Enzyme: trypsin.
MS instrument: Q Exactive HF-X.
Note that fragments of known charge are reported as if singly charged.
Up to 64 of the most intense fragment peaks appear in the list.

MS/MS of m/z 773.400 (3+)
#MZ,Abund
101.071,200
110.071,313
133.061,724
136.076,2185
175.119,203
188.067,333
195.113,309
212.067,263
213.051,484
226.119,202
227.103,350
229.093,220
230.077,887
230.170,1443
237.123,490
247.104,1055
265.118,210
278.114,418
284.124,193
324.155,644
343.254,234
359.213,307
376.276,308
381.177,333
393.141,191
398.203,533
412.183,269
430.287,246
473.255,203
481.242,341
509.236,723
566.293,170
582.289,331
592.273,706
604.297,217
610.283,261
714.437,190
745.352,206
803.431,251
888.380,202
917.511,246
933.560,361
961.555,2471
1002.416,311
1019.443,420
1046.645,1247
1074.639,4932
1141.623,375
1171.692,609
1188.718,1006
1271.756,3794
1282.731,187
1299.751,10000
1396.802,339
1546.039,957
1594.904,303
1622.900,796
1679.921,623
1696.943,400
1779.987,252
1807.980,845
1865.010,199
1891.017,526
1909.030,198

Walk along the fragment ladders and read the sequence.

The precursor sits at m/z 773.400 with charge 3+, so the neutral mass is 2317.178 Da.

With water plus a proton (19.018) as the starting point, the y ladder from the C-terminus reads:
y1 133.061: +114.043 = N
y2 247.104: +114.043 = N
y? 1019.443: +772.339 = unidentified residues
End of the y ladder to MH+: 1298.74 = unidentified residues

Reading from the N-terminal end, the b series starts at a proton (1.007):
b1 359.213: +358.206 = E with the terminal +229.16
b2 473.255: +114.042 = N
b3 604.297: +131.042 = M
b4 961.555: +357.258 = K(+229.16)
b5 1074.639: +113.084 = L/I
b6 1171.692: +97.053 = P
b7 1299.751: +128.059 = Q
b8 1396.802: +97.051 = P
b10 1622.900: +226.098 = perhaps E + P (order unknown)
b11 1679.921: +57.021 = G
b12 1807.980: +128.059 = Q
b13 1909.030: +101.050 = T
Subtract the last b ion from the whole peptide (MH+, less water): 391.14 = unidentified residues

b 1909.030 plus y 247.104 differs from the neutral mass plus two protons by 163.06 = Y

Partial sequence: (tmt)-ENMK(tmt)LPQP<gap 226.098>GQTYNN. L is written for L/I.

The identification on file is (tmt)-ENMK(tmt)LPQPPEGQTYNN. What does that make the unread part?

The gap of 226.098 is PE, calculated 226.095.
Its calculated mass is 2317.178 Da, and the precursor gives 2317.178.

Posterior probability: 99%
Peak assignments: 1299.751 -> b7, 1074.639 -> b5, 1271.756 -> a7, 961.555 -> b4, 136.076 -> Y immonium, 230.170 -> tag ion, 1046.645 -> a5, 247.104 -> y2, 230.077 -> y2-NH3, 1807.980 -> b12, 1622.900 -> b10, 133.061 -> y1, 509.236 -> internal PPEGQ, 324.155 -> internal PPE, 1679.921 -> b11, 1171.692 -> b6, 1891.017 -> b13-H2O, 237.123 -> internal TY-CO, 1019.443 -> y9, 278.114 -> internal YN, 933.560 -> a4, 227.103 -> internal PE, 1396.802 -> b8, 381.177 -> internal PPEG, 1002.416 -> y9-NH3, 195.113 -> internal PP, 359.213 -> b1, 1594.904 -> a10, 412.183 -> internal PEGQ, 610.283 -> internal PPEGQT, 1779.987 -> a12, 229.093 -> y2-H2O, 604.297 -> b3, 265.118 -> internal TY, 473.255 -> b2, 226.119 -> internal PQ, 101.071 -> Q immonium, 1909.030 -> b13, 284.124 -> internal PEG, 393.141 -> y3-NH3, 1282.731 -> b7-NH3